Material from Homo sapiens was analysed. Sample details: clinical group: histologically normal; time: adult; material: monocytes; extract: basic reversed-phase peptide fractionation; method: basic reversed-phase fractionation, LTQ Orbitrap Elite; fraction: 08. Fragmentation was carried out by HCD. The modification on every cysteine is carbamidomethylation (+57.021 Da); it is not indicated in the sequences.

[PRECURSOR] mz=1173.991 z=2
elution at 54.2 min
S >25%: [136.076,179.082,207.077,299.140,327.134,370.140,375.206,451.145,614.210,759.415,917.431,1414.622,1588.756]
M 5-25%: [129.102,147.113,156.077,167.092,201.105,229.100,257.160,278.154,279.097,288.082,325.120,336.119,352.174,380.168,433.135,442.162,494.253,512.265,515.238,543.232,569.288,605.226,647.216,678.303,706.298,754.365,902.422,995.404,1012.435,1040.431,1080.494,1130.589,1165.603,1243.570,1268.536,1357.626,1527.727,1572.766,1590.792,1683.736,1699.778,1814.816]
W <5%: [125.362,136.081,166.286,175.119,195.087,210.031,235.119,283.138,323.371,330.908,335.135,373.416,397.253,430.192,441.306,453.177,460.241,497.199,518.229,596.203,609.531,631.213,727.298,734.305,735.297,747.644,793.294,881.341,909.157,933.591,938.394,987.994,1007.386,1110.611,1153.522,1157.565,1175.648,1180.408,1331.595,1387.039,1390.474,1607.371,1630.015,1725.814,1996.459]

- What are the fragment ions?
  y1 +K at 147.113; y2 +M at 278.154; y3 +P at 375.206; y4 +H at 512.265; y5 +G at 569.288; y7 +GQ at 754.365; y8 +Y at 917.431; y9 +Y at 1080.494; y12 +GNY at 1414.622; b1 +(carb)-Y at 207.077; b2 +Y at 370.140; y1-H2O at 129.102; y4-H2O at 494.253; a1 at 179.082; GH-CO internal at 167.092; GH internal at 195.087; PM-CO internal at 201.105; PM internal at 229.100; HP internal at 235.119; YD internal at 279.097; DGD internal at 288.082; YY-CO internal at 299.140; YY internal at 327.134; GNY internal at 335.135; YDG internal at 336.119; GQGH internal at 380.168; YYD internal at 442.162; YDGD internal at 451.145; immonium Y at 136.076

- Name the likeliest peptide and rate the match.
  (carb)-YYYDGDIGNYYYGQGHPMK (confidence 0.99)

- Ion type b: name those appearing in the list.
  b1 and b2.